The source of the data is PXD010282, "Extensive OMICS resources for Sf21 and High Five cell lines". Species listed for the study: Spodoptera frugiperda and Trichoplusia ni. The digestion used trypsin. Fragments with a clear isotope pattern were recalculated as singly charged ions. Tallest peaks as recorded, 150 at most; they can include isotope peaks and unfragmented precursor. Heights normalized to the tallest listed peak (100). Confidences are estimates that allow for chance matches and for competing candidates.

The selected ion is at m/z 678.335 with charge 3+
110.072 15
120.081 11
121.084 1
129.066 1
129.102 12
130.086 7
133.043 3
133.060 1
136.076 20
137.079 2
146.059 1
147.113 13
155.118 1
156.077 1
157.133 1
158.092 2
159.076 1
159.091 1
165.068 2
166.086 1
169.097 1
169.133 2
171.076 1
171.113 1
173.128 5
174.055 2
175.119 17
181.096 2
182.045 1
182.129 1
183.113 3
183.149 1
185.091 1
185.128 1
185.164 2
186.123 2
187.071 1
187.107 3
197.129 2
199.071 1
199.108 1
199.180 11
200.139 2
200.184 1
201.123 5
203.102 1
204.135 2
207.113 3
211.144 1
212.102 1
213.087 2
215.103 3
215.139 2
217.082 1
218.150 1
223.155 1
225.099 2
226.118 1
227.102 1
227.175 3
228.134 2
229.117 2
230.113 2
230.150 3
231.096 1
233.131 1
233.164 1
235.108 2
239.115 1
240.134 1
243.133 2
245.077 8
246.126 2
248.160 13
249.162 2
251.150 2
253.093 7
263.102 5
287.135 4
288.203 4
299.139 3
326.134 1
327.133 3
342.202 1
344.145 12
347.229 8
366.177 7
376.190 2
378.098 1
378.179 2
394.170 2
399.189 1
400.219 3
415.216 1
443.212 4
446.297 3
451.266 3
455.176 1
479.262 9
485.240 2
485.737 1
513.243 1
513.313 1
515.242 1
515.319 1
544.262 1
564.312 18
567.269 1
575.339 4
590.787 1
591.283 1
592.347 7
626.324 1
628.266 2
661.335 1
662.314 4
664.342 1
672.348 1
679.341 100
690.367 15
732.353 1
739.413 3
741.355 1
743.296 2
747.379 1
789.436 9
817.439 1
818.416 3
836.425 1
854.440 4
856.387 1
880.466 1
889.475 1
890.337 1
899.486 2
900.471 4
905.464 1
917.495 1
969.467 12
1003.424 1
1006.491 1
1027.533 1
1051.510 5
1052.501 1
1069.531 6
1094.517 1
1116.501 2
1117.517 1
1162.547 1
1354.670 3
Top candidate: IIDHIFDDM(ox)QVDEVVTK (prob. 99%)
PTMs: oxidation on M9; Monoisotopic mass: 2031.9823 Da; Intensity explained: 37%; Backbone bonds with an ion: 15 of 16; Order taken from the database: none
Annotation:
mz,ion
110.072,imm H
120.081,imm F
121.084,imm F M+1
129.102,y1-18
130.086,y1-17
147.113,y1
199.180,a2
200.184,a2 M+1
215.139,y4-17^2
227.175,b2
230.150,y2-18
240.134,b4^2
248.160,y2
249.162,y2 M+1
326.134,internal-VDE-18
342.202,b3
344.145,internal-VDE
347.229,y3
366.177,internal-IDH
378.098,internal-DDM(ox)
443.212,internal-VDEV
446.297,y4
451.266,a4
479.262,b4
485.240,b8^2
485.737,b8^2 M+1
513.243,internal-DHIF
575.339,y5
592.347,b5
690.367,y6
739.413,b6
789.436,y7
836.425,b7-18
854.440,b7
899.486,y8-18
900.471,y8-17
917.495,y8
969.467,b8
1052.501,b9-64
1116.501,b9